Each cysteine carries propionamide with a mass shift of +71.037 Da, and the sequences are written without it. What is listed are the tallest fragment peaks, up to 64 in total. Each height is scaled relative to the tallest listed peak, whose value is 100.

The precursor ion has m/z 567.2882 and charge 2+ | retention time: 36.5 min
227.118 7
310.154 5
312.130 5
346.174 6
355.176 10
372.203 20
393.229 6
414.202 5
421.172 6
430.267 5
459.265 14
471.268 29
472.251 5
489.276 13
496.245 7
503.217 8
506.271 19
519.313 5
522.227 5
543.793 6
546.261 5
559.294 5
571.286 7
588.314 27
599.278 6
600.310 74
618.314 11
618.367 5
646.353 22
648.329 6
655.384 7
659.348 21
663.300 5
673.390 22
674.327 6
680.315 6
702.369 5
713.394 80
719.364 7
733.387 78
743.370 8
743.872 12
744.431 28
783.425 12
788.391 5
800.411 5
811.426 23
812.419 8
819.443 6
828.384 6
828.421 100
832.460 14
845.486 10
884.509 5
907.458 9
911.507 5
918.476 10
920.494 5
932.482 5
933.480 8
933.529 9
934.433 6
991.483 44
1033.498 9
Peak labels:
372.203  y3 +NT(-h2o)R
471.268  y4 +V
600.310  y5 +E
713.394  y6 +I
828.421  y7 +D
991.483  y8 +Y
496.245  y8²⁺
421.172  b4
663.300  b6 +IE
355.176  y3-NH3
Leading candidate: AAYDIEVNT(-h2o)R
Reliability: fairly confident
Calculated monoisotopic mass: 1132.5513 Da | Protein match: Flotillin-1 (FLOT1, O75955) | Taxon: Homo sapiens | Order not fixed by the main ion series: N8-R10

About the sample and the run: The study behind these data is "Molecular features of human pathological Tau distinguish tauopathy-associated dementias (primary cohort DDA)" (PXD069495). The specimen is from Homo sapiens. Experimental condition: material: cerebral cortex; clinical group: chronic traumatic encephalopathy; extract: sarkosyl-insoluble fraction. Digestion: trypsin. Spectra from timsTOF Pro.